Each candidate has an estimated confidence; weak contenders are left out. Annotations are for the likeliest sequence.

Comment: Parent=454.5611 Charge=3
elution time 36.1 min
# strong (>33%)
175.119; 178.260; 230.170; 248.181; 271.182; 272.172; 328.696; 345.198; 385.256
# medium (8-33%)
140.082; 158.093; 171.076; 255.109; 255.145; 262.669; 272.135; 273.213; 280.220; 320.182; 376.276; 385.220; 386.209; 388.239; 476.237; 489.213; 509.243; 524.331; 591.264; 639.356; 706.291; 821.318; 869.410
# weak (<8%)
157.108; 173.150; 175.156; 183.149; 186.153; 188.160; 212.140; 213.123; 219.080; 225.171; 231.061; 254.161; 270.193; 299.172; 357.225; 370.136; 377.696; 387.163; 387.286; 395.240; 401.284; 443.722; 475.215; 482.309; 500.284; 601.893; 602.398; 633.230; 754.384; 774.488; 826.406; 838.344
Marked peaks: 175.12 y1 +R, 272.17 y2 +P, 385.26 y3 +I, 271.18 y4++ +R, 328.70 y5++ +D, 386.21 y6++ +D, 443.72 y7++ +D, 509.24 y8++ +M, 345.20 b1 +(tmt)-N(deam), 476.24 b2 +M, 591.26 b3 +D, 706.29 b4 +D, 821.32 b5 +D, 489.21 b6++ +R, 157.11 y1-H2O, 158.09 y1-NH3, 254.16 y2-H2O, 255.15 y2-NH3, 524.33 y4-NH3, 262.67 y4-NH3++, 639.36 y5-NH3, 320.18 y5-NH3++, 754.38 y6-NH3, 377.70 y6-NH3++, 869.41 y7-NH3, 231.06 int(DD), 270.19 int(RI), 272.14 int(DR), 385.22 int(DRI), 387.16 int(DDR), 230.17 intact tag
Proposed sequence: (tmt)-N(deam)MDDDRIPR
Confidence in the match: 0.99
Other contenders: nothing close
Modifications: a TMT 6/10/11-plex tag on the N-terminus and deamidation on N1
Elemental formula: C52[13C]4H93N16[15N]O20S
Calculated mass: 1360.6608 Da
Error: +0.5 ppm

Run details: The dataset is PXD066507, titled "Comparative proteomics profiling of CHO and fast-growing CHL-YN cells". Taxonomy: Cricetulus griseus. Sample details: tmt channels: CHO-K1-IgG cells, CHL-YN-IgG cells, lung tissue (triplicates); fraction: 23. The peptides come from proteins digested with trypsin. The mass spectrometer used was Orbitrap Fusion Lumos, with HCD as the fragmentation method.